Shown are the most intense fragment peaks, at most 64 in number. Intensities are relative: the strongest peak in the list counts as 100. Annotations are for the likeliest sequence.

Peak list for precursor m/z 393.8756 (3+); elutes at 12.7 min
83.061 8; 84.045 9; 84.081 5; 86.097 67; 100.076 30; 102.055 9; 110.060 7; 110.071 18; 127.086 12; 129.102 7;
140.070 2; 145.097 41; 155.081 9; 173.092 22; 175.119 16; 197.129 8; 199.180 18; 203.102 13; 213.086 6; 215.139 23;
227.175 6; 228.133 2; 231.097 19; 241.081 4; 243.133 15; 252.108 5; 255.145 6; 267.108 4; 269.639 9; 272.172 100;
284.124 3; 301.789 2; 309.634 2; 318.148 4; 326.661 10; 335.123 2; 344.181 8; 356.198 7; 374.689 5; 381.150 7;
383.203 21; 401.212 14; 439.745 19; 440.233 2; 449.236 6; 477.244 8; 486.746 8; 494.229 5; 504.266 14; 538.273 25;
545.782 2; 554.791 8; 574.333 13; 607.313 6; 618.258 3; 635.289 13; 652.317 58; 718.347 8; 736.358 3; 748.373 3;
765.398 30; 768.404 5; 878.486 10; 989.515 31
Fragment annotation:
y1: 175.119
y2: 272.172
y3: 401.212
y4: 538.273
y4++: 269.639
y5: 652.317
y5++: 326.661
y6: 765.398
y6++: 383.203
y7: 878.486
y7++: 439.745
y8++: 504.266
y9++: 554.791
b2: 173.092
y2-NH3: 255.145
y5-NH3: 635.289
y5-NH3++: 318.148
y6-NH3: 748.373
y6-NH3++: 374.689
y8-H2O: 989.515
y9-H2O++: 545.782
b2-H2O: 155.081
b3-H2O: 284.124
a2: 145.097
internal-LL-CO: 199.180
internal-TE-CO: 203.102
internal-TE-H2O: 213.086
internal-EL-CO: 215.139
internal-LL: 227.175
internal-LN: 228.133
internal-TE: 231.097
internal-EL: 243.133
internal-NH: 252.108
internal-HE: 267.108
internal-TEL: 344.181
internal-NHE: 381.150
imm(E-H2O): 84.045
imm(L/I): 86.097
imm(E): 102.055
imm(H): 110.071
ID: ATELLNHEPR (99%)
Molecular formula: C50H82N16O17; Monoisotopic mass: 1178.6044 Da; Cleavages seen: 9 of 9; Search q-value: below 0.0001; Species: Sordaria macrospora; Observed mass: 1178.605 Da

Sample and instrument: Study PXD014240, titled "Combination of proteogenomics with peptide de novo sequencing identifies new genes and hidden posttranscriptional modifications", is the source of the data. Biological source: Sordaria macrospora. Sample conditions: strain: R19027 (wild type); genotype: wild type; genome: PRJNA391581; material: mycelium; time: 7 days; medium: BMM liquid medium; method: trypsin digestion, pH 8. The digest was prepared with trypsin.